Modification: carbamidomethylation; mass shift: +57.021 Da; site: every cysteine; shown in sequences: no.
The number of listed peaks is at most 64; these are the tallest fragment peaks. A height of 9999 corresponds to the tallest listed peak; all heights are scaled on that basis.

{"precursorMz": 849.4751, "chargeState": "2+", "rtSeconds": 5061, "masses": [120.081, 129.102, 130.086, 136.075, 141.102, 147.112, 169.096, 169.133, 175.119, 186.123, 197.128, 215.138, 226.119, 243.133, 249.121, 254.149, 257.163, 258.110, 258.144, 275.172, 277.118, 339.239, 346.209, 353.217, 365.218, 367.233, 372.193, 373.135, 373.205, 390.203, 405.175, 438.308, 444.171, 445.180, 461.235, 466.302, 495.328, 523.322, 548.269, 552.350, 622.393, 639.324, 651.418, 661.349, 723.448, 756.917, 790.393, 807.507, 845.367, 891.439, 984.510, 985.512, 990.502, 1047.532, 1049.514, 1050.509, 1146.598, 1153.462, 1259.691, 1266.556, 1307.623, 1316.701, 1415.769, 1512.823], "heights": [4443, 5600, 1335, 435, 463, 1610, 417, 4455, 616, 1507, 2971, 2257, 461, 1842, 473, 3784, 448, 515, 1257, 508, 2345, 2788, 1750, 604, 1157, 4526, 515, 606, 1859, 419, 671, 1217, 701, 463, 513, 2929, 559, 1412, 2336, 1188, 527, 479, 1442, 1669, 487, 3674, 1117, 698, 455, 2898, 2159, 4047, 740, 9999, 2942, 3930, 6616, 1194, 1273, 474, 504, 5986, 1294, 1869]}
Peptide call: GKPVGLVGVTELSDAQK
Assignment confidence: 99%
Formula: C74H128N20O25
Precursor mass error: -0.2 ppm
Matched intensity: 69%
Source protein: SURP and G-patch domain-containing protein 1 (Sugp1, Q8CH02)
Residues the ladder does not order: G1-K2
Peaks accounted for:
- y(1)-18, 129.102
- y(1)-17, 130.086
- y(1), 147.112
- b(2)-17, 169.096
- internal-PV-28, 169.133
- b(2), 186.123
- internal-PV, 197.128
- internal-EL-28, 215.138
- internal-EL, 243.133
- internal-PVG, 254.149
- y(2)-18, 257.163
- y(2)-17, 258.144
- y(2), 275.172
- y(3), 346.209
- b(4)-17, 365.218
- internal-PVGL, 367.233
- y(4), 461.235
- internal-PVGLV, 466.302
- internal-PVGLVG, 523.322
- y(5), 548.269
- b(6), 552.350
- b(7), 651.418
- y(6), 661.349
- y(15)(2+), 756.917
- y(7), 790.393
- b(9), 807.507
- y(8), 891.439
- y(9), 990.502
- y(10), 1047.532
- y(11), 1146.598
- y(12), 1259.691
- y(13), 1316.701
- y(14), 1415.769
- y(15), 1512.823

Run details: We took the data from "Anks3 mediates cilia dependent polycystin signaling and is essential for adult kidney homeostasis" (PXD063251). The sample was taken from Mus musculus. The sample: strain: Pkd1 flox/flox; Pax8rtTA; TetOCre; material: primary kidney cell culture; extract: anti-Anks3 immunoprecipitate, 75 kDa gel band. Cleavage enzyme: trypsin. The measurements were made on Q Exactive Plus.